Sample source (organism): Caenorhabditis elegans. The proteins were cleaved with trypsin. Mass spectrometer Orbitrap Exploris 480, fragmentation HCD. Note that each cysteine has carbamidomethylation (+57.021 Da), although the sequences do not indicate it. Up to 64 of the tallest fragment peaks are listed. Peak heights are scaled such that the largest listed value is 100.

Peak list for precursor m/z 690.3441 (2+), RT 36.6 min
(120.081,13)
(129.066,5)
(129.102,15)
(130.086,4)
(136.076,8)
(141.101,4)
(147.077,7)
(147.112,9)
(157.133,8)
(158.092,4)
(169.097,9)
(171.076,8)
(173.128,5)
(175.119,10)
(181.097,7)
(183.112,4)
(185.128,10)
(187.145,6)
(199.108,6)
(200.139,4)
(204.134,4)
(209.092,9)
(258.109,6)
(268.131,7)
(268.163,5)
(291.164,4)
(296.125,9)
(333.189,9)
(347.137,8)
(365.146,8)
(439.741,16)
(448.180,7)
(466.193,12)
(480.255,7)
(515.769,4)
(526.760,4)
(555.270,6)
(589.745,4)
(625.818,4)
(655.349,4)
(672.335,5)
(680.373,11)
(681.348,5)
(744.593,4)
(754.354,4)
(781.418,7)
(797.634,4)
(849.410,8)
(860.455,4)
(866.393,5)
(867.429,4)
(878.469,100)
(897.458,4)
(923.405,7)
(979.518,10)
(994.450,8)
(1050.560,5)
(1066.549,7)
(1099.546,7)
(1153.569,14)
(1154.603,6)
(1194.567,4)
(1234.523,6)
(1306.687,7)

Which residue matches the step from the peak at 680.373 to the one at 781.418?
The separation is 101.045, consistent with threonine (T) at residue mass 101.048.

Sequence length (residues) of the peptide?
A total of 13 residues.

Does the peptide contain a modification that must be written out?
None.

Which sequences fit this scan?
EPSSTPTSLFGTR (0.99)

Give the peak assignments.
120.08 (F immonium) | 158.09 (y1-NH3) | 175.12 (y1) | 199.11 (a2) | 209.09 (b2-H2O) | 296.13 (b3-H2O) | 333.19 (y3) | 439.74 (y8 2+) | 480.26 (y4) | 625.82 (y12 2+) | 680.37 (y6) | 781.42 (y7) | 860.46 (y8-H2O) | 878.47 (y8) | 979.52 (y9) | 1066.55 (y10) | 1153.57 (y11)

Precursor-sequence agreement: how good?
Against the calculated m/z of 690.3437, the error is +0.6 ppm.

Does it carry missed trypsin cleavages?
It has none.

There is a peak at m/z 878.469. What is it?
For m/z 878.469, the assignment is y8: the last 8 residues (PTSLFGTR), charge 1+.

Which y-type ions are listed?
y1, y3, y4, y6, y7, y8, y9, y10, y11 and y12.